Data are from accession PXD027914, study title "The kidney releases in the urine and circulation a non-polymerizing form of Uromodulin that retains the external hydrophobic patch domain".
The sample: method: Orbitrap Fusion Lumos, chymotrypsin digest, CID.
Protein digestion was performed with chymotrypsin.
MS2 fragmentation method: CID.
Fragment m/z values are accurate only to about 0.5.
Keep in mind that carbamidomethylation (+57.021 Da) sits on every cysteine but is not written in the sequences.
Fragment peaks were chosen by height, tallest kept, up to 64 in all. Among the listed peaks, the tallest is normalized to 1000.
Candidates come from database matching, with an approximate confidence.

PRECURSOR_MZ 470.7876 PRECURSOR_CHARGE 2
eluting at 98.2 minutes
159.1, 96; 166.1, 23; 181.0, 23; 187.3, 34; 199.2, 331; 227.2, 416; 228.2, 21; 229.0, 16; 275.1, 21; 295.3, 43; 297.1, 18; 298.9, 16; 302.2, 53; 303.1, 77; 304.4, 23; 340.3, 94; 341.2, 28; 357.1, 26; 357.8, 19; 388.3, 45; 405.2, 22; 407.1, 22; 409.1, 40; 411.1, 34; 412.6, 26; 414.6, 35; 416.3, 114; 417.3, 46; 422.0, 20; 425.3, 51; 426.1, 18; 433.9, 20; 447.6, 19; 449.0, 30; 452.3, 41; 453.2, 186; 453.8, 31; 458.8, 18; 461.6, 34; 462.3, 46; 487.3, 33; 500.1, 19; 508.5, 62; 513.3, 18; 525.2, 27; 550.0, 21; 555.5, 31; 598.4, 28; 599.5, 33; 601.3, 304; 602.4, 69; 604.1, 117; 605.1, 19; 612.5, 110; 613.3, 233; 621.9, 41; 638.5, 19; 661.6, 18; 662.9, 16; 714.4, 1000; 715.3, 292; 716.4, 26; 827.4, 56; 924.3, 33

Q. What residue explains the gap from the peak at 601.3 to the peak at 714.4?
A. Subtraction gives 113.1, which matches the residue mass of leucine or isoleucine (L/I) (113.1).

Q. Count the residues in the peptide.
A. The peptide has 8 residues.

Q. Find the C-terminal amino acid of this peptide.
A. Phenylalanine (F)

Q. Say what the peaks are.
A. 166.1 -> y1, 199.2 -> a2, 227.2 -> b2, 303.1 -> y2, 340.3 -> b3, 416.3 -> y3, 417.3 -> y3 iso1, 487.3 -> y4, 525.2 -> b5, 601.3 -> y5, 602.4 -> y5 iso1, 714.4 -> y6, 715.3 -> y6 iso1, 827.4 -> y7

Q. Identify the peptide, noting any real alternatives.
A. LLLNAIHF, probable

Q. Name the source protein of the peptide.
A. Alpha-2-antiplasmin (SERPINF2, P08697), residues 230 to 237.

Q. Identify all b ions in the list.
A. b2, b3 and b5.

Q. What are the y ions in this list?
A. y1, y2, y3, y4, y5, y6 and y7.